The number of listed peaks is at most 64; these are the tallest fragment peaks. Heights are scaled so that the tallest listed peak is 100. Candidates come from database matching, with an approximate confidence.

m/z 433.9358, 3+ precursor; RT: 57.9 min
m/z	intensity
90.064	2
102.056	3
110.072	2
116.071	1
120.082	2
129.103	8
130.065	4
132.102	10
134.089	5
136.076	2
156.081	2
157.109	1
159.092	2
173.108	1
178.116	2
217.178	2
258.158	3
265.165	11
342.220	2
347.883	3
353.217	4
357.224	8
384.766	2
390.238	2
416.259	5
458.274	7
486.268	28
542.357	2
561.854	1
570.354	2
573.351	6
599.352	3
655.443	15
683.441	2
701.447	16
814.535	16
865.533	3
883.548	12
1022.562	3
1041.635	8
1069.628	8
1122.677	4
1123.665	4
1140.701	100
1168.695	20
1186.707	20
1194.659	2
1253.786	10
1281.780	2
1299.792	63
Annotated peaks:
- y1, 132.102
- y4, 573.351
- y5, 701.447
- y6, 814.535
- b2, 258.158
- b3, 357.224
- b4, 486.268
- b5, 599.352
- b7, 883.548
- b8, 1069.628
- b9, 1168.695
- b7-H2O, 865.533
- a4, 458.274
- a8, 1041.635
- a9, 1140.701
- prec, 1299.792
- int KRWV, 570.354
- immonium E, 102.056
- immonium W, 159.092
Likeliest peptide: RTVEIKRWVI [0.99]
PTMs: none | Monoisotopic mass: 1298.7823 Da | Mass error: +2.5 ppm | Matched intensity: 71% | Cleavages seen: 8 of 9 | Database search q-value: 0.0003 | From protein: H(+)/Cl(-) exchange transporter 7 (CLCN7, P51798) | Location: 120-129 | Species: Homo sapiens

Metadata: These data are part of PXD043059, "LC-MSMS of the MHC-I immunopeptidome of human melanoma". Organism of origin: Homo sapiens. Recorded for this sample: extract: MHC class I immunoprecipitated peptides. The workflow contained no protease digestion step. The peptides were measured on orbitrap.